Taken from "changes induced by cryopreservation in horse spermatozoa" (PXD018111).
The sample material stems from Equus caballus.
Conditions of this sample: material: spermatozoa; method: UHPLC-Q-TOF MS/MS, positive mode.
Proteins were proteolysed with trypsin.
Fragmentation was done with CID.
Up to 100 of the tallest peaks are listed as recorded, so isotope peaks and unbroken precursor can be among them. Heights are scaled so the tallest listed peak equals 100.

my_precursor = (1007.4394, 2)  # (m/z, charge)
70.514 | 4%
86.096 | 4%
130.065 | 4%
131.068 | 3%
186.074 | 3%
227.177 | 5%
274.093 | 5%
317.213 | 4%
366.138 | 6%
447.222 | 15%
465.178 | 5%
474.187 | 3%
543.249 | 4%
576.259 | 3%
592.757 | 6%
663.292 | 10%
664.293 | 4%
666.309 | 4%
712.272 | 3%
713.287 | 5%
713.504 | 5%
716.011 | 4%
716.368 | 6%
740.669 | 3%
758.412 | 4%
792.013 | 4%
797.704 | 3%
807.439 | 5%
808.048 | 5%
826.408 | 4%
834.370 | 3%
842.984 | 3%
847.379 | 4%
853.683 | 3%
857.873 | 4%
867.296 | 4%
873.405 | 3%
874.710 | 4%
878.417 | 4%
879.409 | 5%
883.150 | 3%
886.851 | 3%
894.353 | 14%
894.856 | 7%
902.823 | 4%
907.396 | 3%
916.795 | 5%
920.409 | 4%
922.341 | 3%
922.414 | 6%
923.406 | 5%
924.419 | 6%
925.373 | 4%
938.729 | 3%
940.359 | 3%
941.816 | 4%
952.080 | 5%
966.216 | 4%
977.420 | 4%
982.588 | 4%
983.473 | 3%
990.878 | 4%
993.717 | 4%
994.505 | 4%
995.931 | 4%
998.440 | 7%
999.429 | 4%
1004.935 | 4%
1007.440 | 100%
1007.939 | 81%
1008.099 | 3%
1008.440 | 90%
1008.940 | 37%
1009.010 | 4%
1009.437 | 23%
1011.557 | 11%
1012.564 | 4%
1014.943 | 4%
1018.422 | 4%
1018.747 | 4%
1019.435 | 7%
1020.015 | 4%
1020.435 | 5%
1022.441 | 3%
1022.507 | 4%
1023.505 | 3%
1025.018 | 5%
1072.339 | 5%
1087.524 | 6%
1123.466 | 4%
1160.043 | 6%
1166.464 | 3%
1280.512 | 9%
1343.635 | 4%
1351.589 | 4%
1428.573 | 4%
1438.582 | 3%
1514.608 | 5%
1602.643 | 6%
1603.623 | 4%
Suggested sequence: LLGESSFNC(+57.02)DDISEGENK
Chance of being right: 0.90
Modified residues: carbamidomethylation on C9
Molecular formula: C82H128N22O35S
Precursor error: +0.5 ppm
Explained intensity: 53%
Bond coverage: 8 of 17
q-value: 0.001
Protein: A-kinase anchoring protein 4 (AKAP4, F6Y5Z4)
Residues: 629-646
Protein's organism: Equus caballus
Observed mass: 2012.864 Da
Order taken from the database: G3-S5, S6-F7, C9-D10, D11-I12, G15-K18
Interpreted peaks: imm(L/I) (86.096), b2 (227.177), y4 (447.222), y5 (576.259), y6 (663.292), y6 M+1 (664.293), b7-18 (716.368), y8-18 (873.405), y16^2 (894.353), y16^2 M+1 (894.856), parent-18^2 (998.440), parent^2 (1007.440), parent^2 M+1 (1007.939), parent^2 M+2 (1008.440), parent^2 M+3 (1008.940), b10 (1123.466), y10 (1166.464), y11 (1280.512), b12 (1351.589), y13 (1514.608)